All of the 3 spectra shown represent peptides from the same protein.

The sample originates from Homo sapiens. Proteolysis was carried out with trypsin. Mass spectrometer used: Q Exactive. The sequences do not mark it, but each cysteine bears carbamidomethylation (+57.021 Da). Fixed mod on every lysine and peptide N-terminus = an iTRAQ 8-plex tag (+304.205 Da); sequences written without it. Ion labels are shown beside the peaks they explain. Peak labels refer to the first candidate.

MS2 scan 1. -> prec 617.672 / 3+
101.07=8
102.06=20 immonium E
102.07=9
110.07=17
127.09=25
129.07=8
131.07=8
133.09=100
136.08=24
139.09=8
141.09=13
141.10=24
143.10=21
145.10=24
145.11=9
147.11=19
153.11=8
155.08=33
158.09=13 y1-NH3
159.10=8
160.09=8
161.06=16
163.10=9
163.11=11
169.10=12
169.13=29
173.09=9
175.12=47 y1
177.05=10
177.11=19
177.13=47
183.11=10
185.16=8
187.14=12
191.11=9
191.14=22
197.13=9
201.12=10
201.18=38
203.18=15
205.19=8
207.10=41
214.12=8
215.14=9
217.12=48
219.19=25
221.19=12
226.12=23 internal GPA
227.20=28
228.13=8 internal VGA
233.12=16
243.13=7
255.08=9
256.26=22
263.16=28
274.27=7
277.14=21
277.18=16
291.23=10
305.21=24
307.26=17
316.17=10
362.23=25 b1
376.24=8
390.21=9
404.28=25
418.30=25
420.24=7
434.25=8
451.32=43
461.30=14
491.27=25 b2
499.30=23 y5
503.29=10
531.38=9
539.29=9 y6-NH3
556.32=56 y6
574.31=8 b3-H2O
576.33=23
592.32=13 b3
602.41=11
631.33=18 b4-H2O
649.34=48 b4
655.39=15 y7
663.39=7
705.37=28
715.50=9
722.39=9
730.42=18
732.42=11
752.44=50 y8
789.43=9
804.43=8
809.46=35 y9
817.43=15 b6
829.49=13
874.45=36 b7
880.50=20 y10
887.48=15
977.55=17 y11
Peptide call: GETGPAGPAGPVGPVGAR
Estimated confidence: 99%
Other contenders: -
Another precursor seems to contribute: GVDEVTIVNILTNR (3+, m/z 616.35): y3 390.21, b2 461.30, y4 503.29, b3 576.33, b4 705.37, y6 730.42, b5 804.43, y7 829.49

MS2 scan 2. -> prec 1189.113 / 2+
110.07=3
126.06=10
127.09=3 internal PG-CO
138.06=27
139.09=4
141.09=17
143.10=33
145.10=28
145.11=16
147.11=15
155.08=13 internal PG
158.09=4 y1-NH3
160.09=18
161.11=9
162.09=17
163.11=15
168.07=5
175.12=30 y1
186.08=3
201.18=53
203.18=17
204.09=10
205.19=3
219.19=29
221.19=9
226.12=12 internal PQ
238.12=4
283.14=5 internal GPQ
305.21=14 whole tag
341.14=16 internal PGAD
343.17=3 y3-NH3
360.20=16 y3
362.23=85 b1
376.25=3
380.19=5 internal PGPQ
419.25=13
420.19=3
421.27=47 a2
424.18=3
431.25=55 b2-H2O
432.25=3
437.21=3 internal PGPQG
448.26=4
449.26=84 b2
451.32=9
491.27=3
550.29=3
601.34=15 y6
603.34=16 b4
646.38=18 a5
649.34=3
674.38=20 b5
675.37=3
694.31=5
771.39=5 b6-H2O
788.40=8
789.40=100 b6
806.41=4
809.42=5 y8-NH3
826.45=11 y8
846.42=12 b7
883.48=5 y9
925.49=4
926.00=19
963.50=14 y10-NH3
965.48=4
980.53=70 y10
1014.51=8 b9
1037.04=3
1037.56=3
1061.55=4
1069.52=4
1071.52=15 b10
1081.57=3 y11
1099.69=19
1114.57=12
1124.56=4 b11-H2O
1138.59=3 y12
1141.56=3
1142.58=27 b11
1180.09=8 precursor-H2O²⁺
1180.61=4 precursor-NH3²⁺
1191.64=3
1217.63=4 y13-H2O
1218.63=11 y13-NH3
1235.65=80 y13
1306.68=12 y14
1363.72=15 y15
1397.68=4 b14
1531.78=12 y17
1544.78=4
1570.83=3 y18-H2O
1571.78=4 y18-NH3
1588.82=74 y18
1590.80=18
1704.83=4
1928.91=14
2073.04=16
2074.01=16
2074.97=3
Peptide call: GSPGADGPAGAPGTPGPQGIAGQR
Estimated confidence: 99%
Other contenders: -

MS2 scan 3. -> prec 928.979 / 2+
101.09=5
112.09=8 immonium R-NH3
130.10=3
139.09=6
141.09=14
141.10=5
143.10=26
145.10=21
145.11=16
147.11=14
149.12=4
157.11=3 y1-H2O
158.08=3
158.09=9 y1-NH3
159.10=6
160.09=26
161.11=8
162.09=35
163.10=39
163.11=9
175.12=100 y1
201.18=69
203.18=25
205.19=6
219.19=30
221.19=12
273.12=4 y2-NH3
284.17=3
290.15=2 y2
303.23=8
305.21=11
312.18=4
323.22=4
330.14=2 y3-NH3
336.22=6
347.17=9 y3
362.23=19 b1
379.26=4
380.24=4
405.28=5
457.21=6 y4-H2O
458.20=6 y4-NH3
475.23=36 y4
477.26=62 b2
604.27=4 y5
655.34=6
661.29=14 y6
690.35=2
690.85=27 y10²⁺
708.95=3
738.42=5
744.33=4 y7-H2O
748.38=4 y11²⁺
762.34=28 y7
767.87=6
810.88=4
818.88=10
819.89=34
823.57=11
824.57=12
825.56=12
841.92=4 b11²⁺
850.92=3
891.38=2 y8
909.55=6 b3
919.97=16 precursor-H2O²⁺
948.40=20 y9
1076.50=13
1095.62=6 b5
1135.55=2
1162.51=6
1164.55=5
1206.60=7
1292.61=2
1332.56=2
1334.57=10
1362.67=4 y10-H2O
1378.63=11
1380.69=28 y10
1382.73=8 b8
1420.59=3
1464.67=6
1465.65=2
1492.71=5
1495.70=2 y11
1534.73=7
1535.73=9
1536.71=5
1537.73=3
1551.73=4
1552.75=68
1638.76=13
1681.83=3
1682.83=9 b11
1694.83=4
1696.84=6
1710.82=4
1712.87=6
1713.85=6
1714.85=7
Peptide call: GDKGETGEQGDR
Estimated confidence: 99%
Other contenders: -

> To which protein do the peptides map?
Collagen alpha-1(I) chain (COL1A1, P02452).

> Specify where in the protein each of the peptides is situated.
GSPGADGPAGAPGTPGPQGIAGQR (935-958), GETGPAGPAGPVGPVGAR (1067-1084), GDKGETGEQGDR (1094-1105).

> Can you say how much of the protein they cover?
A total of 54 of 1464 residues (4%).